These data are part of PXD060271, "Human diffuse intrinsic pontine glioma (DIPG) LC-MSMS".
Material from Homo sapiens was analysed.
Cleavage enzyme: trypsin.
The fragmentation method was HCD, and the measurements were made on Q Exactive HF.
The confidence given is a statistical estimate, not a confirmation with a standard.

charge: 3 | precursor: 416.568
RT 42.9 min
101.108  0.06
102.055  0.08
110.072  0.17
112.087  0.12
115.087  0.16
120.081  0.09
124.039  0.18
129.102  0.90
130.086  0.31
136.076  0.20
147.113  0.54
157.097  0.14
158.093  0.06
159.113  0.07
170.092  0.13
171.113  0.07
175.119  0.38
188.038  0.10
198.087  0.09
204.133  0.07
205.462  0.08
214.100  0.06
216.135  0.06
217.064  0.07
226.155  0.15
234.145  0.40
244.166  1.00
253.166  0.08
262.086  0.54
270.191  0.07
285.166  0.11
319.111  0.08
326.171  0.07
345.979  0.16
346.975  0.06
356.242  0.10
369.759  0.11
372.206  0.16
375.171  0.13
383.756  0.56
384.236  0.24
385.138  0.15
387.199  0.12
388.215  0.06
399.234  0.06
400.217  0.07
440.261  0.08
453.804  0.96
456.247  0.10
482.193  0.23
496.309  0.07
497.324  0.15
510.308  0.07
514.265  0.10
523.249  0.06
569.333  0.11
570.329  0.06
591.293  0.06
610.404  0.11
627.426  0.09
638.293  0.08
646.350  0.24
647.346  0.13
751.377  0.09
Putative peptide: RQVLIRPC(+47.98)SK, 90%
Theoretical neutral mass: 1246.6816 Da
Share of listed intensity explained: 37%
Backbone bonds with an ion: 8 of 9
Source protein: Small ribosomal subunit protein uS8 (RPS15A, P62244)
Protein positions: 23-32
Precursor neutral mass: 1246.682 Da
Residues whose order the peaks leave open: R1-Q2
Fragment assignments: imm K at 101.108, imm R-NH3 at 112.087, y1-H2O at 129.102, y1-NH3 at 130.086, y1 at 147.113, y2-H2O at 216.135, y2 at 234.145, b2 at 285.166, a3 at 356.242, b6^2 at 383.756, b3 at 384.236, y3 at 385.138, y4 at 482.193, b4 at 497.324, b5 at 610.404, y5 at 638.293, y6 at 751.377